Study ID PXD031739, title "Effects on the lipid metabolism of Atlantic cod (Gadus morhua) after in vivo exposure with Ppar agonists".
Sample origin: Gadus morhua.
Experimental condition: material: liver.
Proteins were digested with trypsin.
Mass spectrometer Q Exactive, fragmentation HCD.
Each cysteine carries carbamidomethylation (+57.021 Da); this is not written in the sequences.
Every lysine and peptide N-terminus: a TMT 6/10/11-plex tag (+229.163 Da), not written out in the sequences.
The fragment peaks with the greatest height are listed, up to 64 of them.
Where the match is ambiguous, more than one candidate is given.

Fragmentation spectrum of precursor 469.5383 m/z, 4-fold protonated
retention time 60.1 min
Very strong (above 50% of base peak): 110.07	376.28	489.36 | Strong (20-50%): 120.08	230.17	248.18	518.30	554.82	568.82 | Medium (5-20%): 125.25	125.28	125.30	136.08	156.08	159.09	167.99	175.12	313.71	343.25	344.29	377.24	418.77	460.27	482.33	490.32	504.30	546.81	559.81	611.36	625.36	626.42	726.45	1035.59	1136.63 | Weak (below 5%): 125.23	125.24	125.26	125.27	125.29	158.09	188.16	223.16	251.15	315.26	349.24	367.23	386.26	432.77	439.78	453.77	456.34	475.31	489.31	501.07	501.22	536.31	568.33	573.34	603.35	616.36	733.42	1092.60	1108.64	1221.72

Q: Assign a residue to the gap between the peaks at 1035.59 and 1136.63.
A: Observed difference: 101.04. Matching residue: threonine (T). Residue mass: 101.05.

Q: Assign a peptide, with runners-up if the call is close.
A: LRPFYETLHLK (confidence 99%)

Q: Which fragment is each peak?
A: Imm-H at 110.07, Imm-F at 120.08, Imm-Y at 136.08, internal LH-CO at 223.16, cleaved tag at 230.17, internal LH at 251.15, y3++ at 313.71, a1+ at 315.26, b1+ at 343.25, y1+ at 376.28, b5++ at 453.77, b2-NH3+ at 482.33, y2+ at 489.36, b6++ at 518.30, b7-H2O++ at 559.81, b7++ at 568.82, b8-H2O++ at 616.36, b8++ at 625.36, y3+ at 626.42, b4-NH3+ at 726.45, b6+ at 1035.59, a7+ at 1108.64, b7+ at 1136.63

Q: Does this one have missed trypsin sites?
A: Missed sites: 0.